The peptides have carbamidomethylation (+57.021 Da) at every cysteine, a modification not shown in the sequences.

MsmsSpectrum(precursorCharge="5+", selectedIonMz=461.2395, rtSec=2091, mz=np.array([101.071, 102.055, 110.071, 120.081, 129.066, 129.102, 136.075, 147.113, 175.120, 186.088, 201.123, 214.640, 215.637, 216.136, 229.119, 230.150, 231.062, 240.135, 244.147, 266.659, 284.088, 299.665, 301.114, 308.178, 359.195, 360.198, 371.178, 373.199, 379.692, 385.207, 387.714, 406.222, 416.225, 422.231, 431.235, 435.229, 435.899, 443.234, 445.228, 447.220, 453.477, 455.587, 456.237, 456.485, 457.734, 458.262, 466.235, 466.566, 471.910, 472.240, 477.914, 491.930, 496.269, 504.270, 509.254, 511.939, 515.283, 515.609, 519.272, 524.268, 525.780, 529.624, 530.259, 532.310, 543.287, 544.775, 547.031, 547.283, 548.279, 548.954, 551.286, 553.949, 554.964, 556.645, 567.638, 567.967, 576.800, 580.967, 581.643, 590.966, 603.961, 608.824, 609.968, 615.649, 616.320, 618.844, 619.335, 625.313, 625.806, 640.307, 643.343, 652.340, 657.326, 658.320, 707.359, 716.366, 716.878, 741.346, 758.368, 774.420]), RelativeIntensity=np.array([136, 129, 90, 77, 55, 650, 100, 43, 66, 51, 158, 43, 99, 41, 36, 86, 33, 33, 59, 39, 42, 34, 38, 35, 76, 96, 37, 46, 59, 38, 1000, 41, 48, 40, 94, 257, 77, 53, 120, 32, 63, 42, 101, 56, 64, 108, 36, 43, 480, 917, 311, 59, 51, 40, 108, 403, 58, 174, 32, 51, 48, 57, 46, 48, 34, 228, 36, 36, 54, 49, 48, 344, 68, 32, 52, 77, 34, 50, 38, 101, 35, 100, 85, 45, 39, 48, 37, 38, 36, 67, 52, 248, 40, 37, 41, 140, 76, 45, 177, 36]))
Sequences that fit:
  TKEVGQDIQSKAQDTREAAAR (prob. 99%)
PTMs: none
Chemical formula: C93H160N32O36
Monoisotopic mass: 2301.1673 Da
Mass error: -2.7 ppm
Matched intensity: 48%
Neutral mass: 2301.161 Da
Assigned peaks: 175.120: y1 | 774.420: y7 | 387.714: y7^2 | 445.228: y8^2 | 509.254: y9^2 | 544.775: y10^2 | 608.824: y11^2 | 406.222: y11^3 | 652.340: y12^2 | 435.229: y12^3 | 716.366: y13^2 | 477.914: y13^3 | 515.609: y14^3 | 553.949: y15^3 | 615.649: y17^3 | 230.150: b2 | 359.195: b3 | 458.262: b4 | 515.283: b5 | 643.343: b6 | 758.368: b7 | 379.692: b7^2 | 471.910: b13^3 | 741.346: b7-NH3 | 371.178: b7-NH3^2 | 186.088: GQ internal | 201.123: EV-CO internal | 216.136: SK internal | 229.119: EV internal | 301.114: GQD internal | 101.071: imm. Q | 102.055: imm. E

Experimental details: Proteolysis was carried out with trypsin. Acquisition: HCD on Orbitrap Exploris 480.